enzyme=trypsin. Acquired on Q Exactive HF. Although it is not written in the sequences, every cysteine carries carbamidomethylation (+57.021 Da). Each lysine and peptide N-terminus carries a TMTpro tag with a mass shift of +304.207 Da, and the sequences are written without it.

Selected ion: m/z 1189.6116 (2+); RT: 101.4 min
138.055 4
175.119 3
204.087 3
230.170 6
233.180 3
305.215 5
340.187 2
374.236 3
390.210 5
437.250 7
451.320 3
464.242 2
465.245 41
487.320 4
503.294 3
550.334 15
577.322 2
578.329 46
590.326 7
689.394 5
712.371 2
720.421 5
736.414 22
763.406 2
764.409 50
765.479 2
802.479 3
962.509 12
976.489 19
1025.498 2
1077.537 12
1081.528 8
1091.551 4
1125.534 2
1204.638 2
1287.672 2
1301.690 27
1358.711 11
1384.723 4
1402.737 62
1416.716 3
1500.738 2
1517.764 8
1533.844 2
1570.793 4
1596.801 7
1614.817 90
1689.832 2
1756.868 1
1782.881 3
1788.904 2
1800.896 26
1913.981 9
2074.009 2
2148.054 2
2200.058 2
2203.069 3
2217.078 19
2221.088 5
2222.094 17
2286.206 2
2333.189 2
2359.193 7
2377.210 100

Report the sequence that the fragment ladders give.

Precursor (2+) at m/z 1189.6116: neutral mass 2377.209 Da.

In the y series, reading runs from the C-terminus and begins at water plus a proton (19.018):
y1 175.119: +156.101 = R
y? 390.210: +215.091 = a gap that could be N + T, or Q + S
y? 503.294: +113.084 = L/I
y? 590.326: +87.032 = S
y? 689.394: +99.068 = V
y? 802.479: +113.085 = L/I
y? 962.509: +160.030 = C(+57.02)
y? 1091.551: +129.042 = E
y? 1204.638: +113.087 = L/I
y? 1301.690: +97.052 = P
y? 1402.737: +101.047 = T
y? 1517.764: +115.027 = D
y? 1614.817: +97.053 = P
y? 1800.896: +186.079 = W
y? 1913.981: +113.085 = L/I
Between the last y ion and the whole peptide (MH+): 464.23 = C(+57.02) with the terminal +304.21

The b-ion series, read from the N-terminus, with a start of 1.007 (one proton):
b1 465.245: +464.238 = C(+57.02) with the terminal +304.21
b2 578.329: +113.084 = L/I
b3 764.409: +186.080 = W
b5 976.489: +212.080 = a gap that could be D + P
b6 1077.537: +101.048 = T
b8 1287.672: +210.135 = a gap that could be L/I + P
b9 1416.716: +129.044 = E
b11 1689.832: +273.116 = a gap that could be C(+57.02) + L/I, or S + W
b12 1788.904: +99.072 = V

These singly charged ions give only part of the sequence: CLWPDTPLECLVSL[215.091]R. L is written for L/I.

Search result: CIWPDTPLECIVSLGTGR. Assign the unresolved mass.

Gap 215.091 -> GTG (215.091)
Peptide mass: 2377.209 Da (calculated).

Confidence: 99%
Fragment annotation: y1 175.119; cleaved tag 305.215; int. PLE 340.187; y4 390.210; a1 437.250; b1 465.245; y5 503.294; a2 550.334; b2 578.329; y6 590.326; y7 689.394; int. PLECIV 712.371; a3 736.414; b3 764.409; y8 802.479; y9 962.509; b5 976.489; b6 1077.537; y10 1091.551; y11 1204.638; b8 1287.672; y12 1301.690; y13-18 1384.723; y13 1402.737; b9 1416.716; y14-17 1500.738; y14 1517.764; y15-18 1596.801; y15 1614.817; b11 1689.832; y16-18 1782.881; b12 1788.904; y16 1800.896; y17 1913.981